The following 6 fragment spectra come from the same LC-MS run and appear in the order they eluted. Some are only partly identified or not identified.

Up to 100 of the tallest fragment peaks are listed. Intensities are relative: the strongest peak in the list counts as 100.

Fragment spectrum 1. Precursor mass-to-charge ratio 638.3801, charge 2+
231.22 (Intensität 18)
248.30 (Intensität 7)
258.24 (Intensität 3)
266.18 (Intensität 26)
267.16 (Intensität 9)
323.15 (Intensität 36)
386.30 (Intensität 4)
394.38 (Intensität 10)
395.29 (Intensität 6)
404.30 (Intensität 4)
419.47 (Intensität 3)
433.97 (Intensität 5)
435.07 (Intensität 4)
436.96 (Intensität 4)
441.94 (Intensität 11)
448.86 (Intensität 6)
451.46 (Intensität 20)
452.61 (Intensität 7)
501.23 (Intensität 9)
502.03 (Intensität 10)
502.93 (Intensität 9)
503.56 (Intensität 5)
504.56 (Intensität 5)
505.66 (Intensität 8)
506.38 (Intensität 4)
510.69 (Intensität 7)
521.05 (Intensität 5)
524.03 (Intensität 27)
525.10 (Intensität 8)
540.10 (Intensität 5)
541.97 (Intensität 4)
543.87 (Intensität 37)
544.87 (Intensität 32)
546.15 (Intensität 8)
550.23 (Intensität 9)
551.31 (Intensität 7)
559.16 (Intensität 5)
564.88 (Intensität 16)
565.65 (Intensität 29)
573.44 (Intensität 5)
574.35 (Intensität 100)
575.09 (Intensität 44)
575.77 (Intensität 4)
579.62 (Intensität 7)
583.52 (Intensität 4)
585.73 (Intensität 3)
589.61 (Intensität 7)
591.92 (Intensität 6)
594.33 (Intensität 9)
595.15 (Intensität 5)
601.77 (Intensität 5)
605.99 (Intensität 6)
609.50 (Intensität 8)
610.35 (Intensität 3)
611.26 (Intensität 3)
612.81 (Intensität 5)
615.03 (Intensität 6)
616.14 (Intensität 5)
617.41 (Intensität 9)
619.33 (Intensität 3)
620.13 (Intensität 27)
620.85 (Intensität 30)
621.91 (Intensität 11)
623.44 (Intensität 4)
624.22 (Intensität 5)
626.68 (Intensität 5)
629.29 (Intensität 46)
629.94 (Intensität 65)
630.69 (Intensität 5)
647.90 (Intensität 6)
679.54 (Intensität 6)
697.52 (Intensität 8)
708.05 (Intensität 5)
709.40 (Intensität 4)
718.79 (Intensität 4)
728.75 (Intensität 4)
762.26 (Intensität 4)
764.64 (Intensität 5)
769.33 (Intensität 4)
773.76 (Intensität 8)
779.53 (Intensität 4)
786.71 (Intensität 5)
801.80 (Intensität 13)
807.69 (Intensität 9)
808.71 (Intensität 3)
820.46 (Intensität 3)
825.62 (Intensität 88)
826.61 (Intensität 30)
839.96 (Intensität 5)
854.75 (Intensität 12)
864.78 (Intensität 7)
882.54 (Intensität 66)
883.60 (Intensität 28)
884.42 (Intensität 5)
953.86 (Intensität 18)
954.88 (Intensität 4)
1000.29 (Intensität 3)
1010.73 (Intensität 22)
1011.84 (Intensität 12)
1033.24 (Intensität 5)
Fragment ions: none
Candidates, best first: not identified

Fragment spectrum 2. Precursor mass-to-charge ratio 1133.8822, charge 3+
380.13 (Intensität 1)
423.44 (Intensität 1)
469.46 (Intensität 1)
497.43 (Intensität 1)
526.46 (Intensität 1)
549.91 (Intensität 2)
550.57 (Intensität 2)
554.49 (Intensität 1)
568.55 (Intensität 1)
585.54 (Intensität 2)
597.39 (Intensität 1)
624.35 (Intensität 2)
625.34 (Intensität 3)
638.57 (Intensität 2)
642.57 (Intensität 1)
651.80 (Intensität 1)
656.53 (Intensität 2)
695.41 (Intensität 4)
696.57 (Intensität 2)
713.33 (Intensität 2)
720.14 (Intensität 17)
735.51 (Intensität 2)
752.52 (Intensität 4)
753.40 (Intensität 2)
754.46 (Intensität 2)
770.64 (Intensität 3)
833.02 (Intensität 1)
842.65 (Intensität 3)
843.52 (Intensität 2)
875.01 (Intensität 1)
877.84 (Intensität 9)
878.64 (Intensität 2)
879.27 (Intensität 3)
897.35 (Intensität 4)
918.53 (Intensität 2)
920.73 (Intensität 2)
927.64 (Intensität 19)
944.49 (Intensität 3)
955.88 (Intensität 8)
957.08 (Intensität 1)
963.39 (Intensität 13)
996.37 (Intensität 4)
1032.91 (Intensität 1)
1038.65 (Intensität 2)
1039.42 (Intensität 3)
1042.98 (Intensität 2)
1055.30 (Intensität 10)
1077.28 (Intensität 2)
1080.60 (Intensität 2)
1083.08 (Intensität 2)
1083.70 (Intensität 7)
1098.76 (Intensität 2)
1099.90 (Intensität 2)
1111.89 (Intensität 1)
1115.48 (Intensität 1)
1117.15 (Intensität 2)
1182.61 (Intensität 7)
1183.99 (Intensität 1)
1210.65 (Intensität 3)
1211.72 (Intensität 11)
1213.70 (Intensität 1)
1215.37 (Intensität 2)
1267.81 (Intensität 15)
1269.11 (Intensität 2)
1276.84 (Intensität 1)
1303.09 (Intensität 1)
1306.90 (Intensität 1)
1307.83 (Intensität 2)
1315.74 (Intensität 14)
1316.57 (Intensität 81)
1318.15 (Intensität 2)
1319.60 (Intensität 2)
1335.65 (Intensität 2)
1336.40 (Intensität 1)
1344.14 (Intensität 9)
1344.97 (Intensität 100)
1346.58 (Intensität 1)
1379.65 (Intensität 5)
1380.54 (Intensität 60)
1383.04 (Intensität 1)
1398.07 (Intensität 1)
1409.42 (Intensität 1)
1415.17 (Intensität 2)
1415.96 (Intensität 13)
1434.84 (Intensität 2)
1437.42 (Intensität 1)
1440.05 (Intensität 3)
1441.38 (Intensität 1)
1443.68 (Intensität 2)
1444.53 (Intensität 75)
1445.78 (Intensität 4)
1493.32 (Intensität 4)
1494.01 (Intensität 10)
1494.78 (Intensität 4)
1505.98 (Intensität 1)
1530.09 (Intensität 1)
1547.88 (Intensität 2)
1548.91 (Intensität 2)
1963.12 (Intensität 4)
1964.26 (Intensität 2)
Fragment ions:
ion	m/z
y_9	842.65
y_12 +GAK	1098.76
y_12 2+	549.91
y_16 2+	720.14
y_21 2+	955.88
y_27 2+	1210.65
y_29 2+ +PP[Oxidation]	1315.74
y_29 3+	877.84
y_30 2+ +G	1344.14
y_31 2+ +A	1379.65
y_32 2+ +A	1415.17
y_34 2+ +VG	1493.32
b_9	713.33
b_19	1547.88
b_21 2+ +PP[Oxidation]	879.27
b_8-NH3	625.34
b_12-NH3	963.39
b_19 13C	1548.91
Candidates, best first:
1. GNDGAVGAAGPP[Oxidation]GPTGPTGPP[Oxidation]GFP[Oxidation]GAVGAKGEAGPQGAR (prob. 0.35)

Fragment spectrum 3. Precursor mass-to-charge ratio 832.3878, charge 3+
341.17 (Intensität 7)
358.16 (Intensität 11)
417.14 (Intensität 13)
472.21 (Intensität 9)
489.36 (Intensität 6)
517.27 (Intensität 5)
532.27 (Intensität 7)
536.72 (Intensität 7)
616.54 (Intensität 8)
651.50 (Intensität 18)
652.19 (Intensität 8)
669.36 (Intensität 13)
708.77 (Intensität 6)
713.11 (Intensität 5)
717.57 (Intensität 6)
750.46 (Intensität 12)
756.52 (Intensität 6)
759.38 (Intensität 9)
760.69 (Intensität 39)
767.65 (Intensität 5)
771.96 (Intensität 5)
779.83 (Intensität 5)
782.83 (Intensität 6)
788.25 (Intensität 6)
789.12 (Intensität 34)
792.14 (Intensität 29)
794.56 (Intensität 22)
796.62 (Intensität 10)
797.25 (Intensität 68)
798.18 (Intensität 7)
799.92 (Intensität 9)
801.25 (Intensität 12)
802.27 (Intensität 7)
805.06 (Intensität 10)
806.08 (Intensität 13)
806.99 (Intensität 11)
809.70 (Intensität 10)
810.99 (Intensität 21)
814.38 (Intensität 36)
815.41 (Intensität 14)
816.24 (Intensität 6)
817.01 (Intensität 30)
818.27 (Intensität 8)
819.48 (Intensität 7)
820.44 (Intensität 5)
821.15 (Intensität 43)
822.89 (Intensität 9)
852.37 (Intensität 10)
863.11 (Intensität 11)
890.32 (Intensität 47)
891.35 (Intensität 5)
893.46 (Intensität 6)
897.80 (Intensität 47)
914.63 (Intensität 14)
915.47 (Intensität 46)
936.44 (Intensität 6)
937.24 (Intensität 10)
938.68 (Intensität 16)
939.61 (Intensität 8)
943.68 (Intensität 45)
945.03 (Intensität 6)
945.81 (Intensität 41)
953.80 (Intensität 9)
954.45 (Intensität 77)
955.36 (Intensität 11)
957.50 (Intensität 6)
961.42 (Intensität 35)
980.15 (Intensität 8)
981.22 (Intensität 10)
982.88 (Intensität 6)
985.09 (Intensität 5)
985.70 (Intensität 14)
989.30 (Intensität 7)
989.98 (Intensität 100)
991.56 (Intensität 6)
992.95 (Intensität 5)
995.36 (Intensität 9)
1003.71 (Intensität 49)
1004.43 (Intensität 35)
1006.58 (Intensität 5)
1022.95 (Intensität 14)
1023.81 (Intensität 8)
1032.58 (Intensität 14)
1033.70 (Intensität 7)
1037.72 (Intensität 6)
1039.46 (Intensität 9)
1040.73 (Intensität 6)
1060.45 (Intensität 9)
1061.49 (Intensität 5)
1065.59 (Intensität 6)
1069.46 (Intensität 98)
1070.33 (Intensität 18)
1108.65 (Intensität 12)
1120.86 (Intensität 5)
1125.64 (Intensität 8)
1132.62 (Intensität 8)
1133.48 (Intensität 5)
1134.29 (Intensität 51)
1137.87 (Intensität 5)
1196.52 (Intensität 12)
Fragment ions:
ion	m/z
y_4	417.14
y_5 +D	532.27
y_6 +H	669.36
y_9 +SLY	1032.58
y_11 2+ +RI	651.50
y_12 2+ +D	708.77
y_13 2+ +T	759.38
y_14 2+ +N[Deamidated]	817.01
y_15 2+ +F	890.32
y_16 2+ +Q	954.45
y_17 2+ +V	1003.71
y_18 2+ +M	1069.46
y_19 2+ +E	1134.29
y_20 3+ +N	794.56
b_3 +NNE	358.16
b_4 +M	489.36
b_19 2+	1132.62
y_6-NH3	652.19
b_3-NH3	341.17
b_4-NH3	472.21
b_8-NH3	961.42
y_9 13C	1033.70
Candidates, best first:
1. NNEMVQFN[Deamidated]TDRISLYHDNAGR (prob. 0.90)
2. NNEMVQ[Deamidated]FNTDRISLYHDNAGR (prob. 0.05)
Too few site-determining ions to place the modification firmly.
Chemical formula: C104H159N33O37S
Order not shown by the fragments: R11-I12, S13-Y15, N18-A19, G20-R21

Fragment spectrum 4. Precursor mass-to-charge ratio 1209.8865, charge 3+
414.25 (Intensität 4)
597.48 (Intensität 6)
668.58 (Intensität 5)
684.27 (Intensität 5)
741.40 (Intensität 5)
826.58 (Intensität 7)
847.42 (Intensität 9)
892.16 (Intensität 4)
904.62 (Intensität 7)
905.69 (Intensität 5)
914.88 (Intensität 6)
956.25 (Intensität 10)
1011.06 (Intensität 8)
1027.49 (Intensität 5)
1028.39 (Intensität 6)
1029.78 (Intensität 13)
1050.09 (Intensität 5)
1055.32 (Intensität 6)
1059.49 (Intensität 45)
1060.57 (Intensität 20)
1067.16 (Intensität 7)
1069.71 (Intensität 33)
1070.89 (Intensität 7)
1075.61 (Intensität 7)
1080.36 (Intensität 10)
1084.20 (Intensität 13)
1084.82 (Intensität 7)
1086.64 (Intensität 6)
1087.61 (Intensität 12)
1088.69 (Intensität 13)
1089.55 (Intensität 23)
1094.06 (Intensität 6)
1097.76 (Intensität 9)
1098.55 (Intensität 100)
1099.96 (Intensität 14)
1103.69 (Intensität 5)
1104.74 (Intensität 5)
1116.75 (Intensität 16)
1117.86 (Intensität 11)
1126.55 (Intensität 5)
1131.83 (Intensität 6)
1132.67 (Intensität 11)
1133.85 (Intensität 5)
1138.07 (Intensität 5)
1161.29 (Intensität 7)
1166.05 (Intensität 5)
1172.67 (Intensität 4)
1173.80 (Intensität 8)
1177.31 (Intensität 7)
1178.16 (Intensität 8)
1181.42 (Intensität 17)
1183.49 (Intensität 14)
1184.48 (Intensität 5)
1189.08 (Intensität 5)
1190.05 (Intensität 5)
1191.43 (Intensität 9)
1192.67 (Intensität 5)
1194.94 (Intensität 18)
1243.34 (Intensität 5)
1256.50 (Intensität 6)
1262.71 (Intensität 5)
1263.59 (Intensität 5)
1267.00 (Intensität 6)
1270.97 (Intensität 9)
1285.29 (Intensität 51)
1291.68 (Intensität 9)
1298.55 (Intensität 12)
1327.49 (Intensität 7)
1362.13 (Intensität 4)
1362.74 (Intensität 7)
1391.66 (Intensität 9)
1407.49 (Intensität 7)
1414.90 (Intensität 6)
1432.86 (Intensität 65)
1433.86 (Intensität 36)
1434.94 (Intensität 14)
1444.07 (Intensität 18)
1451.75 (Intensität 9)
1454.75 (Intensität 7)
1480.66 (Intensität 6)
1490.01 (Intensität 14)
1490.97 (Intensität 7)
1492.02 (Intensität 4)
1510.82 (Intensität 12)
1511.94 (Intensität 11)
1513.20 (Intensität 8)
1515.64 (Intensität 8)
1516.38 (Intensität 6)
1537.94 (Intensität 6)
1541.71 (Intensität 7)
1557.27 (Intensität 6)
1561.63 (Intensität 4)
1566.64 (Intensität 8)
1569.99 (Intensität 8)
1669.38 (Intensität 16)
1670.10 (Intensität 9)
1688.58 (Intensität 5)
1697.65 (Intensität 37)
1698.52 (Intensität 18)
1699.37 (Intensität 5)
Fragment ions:
ion	m/z
y_5	597.48
y_9	1059.49
y_10 +I	1172.67
y_12 +PY	1432.86
y_19 2+	1116.75
y_20 2+ +E	1181.42
y_21 2+ +Y	1262.71
y_22 2+ +A	1298.55
y_23 2+ +K	1362.13
y_24 2+ +Y	1444.07
b_16 2+	956.25
b_17 2+ +F	1029.78
b_18 2+ +H	1098.55
b_21 2+ +PYI	1285.29
b_24 2+ +PFF	1480.66
b_25 2+ +A	1516.38
b_28 2+ +TFD	1697.65
b_9-NH3	1087.61
b_18-H2O 2+	1089.55
y_9 13C	1060.57
y_12 13C	1433.86
Candidates, best first:
1. SK[Carboxymethyl]DSEHYKAYEDAAEEFHPYIPFFATFDSK (prob. 0.25)
2. SKDSEHYK[Carboxymethyl]AYEDAAEEFHPYIPFFATFDSK (prob. 0.10)
Too few site-determining ions to place the modification firmly.

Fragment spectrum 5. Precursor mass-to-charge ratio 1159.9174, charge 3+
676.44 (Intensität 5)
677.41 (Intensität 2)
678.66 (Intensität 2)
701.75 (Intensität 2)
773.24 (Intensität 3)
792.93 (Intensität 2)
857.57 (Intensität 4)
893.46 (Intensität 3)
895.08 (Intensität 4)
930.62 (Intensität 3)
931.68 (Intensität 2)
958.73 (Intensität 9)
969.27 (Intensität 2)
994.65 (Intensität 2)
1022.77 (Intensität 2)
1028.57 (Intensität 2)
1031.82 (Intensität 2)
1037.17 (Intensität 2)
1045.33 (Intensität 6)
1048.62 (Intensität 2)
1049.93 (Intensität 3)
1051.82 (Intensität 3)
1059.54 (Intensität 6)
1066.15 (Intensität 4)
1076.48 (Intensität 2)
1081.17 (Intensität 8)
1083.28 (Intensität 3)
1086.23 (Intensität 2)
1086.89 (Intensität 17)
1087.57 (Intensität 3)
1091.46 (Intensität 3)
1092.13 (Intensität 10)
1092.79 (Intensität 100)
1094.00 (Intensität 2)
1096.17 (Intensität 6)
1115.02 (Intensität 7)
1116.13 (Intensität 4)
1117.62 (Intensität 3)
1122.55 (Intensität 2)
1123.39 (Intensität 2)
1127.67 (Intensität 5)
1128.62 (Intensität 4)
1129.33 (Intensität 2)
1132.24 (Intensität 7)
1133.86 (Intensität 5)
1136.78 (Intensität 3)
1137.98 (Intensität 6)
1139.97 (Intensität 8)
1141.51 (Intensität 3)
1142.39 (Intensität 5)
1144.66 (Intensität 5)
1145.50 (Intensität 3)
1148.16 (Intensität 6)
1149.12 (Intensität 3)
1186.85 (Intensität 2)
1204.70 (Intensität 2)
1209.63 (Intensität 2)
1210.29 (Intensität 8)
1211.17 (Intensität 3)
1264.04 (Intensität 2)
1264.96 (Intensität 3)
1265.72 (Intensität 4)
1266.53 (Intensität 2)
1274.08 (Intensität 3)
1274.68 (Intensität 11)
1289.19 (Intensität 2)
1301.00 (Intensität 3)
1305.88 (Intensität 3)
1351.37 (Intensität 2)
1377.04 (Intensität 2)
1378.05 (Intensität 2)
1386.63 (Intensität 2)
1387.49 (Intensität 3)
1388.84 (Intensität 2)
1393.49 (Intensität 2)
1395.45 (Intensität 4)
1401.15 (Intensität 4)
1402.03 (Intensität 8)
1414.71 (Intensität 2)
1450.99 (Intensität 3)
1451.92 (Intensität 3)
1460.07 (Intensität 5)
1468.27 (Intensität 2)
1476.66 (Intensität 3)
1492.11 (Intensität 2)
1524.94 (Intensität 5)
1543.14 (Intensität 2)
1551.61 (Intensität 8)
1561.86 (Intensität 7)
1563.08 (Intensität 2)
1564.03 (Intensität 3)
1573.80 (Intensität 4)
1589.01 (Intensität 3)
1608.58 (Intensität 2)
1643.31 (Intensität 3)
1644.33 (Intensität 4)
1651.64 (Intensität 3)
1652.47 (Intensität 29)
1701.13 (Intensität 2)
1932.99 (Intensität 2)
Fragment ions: none
Candidates, best first:
1. ENEKLRC[Carbamidomethyl]VSQTNQGNSYSPAPLDLSNVVLSR at M+2 (prob. 0.40)

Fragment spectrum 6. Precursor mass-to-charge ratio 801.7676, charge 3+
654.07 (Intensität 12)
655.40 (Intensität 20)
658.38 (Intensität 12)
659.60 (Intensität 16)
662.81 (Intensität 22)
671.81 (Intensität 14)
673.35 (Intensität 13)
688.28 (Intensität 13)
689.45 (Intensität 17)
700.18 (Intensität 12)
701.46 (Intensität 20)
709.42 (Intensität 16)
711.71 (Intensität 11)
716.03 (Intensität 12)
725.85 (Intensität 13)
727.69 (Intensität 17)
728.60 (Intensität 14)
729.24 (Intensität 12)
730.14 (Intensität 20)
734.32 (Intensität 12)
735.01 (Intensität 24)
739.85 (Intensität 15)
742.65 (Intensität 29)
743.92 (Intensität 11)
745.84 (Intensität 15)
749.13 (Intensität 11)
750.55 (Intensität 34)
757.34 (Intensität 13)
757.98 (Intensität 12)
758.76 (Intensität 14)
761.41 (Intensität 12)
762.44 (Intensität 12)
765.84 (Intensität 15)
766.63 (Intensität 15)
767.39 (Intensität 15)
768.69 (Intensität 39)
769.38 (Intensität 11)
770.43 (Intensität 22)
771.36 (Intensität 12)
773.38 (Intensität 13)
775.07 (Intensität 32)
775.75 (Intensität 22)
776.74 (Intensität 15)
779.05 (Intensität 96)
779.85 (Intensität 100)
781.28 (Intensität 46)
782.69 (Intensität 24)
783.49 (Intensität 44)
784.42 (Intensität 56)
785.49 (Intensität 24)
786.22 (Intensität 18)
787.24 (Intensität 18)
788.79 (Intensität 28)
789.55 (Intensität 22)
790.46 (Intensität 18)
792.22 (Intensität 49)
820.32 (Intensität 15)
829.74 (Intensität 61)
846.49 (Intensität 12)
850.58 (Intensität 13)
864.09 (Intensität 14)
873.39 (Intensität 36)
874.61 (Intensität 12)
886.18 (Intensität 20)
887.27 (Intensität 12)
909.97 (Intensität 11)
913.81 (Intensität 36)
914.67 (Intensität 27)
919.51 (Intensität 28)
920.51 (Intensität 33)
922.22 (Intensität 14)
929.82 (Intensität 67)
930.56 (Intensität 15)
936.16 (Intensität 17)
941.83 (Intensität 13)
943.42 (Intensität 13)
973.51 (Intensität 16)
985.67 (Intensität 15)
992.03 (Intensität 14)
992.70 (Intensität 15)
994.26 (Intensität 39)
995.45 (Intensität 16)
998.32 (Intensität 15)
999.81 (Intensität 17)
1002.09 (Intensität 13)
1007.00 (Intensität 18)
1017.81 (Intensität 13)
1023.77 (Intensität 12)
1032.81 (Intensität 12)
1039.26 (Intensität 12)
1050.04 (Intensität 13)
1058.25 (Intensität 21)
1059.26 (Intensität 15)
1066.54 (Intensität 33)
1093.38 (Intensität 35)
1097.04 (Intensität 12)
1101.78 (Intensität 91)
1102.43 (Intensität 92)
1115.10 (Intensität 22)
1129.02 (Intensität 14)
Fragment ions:
ion	m/z
y_5	658.38
y_7 +NF	919.51
y_13 2+	779.05
y_14 2+ +T	829.74
y_15 2+ +L	886.18
y_16 2+ +S	929.82
y_17 2+ +E	994.26
y_19 2+ +SQ	1101.78
b_8	846.49
b_9 +P	943.42
b_14 2+	742.65
b_16 2+ +NF	873.39
y_18 2+ or b_19 2+	1058.25
Candidates, best first:
1. TVSQESLTPGKLEINFEQLLR at M+1 (prob. 0.55)
2. TVSQESLTPGKLEIN[Deamidated]FEQLLR (prob. 0.15)
3. TVSQ[Deamidated]ESLTPGKLEINFEQLLR (prob. 0.10)

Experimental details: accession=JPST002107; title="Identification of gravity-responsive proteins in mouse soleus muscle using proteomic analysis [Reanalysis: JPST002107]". The sample was sourced from Mus musculus. The enzyme used for digestion was trypsin. For these measurements the instrument was LTQ Orbitrap Elite and fragmentation was done by CID. Low-resolution MS/MS; allow 0.5 m/z on fragment masses.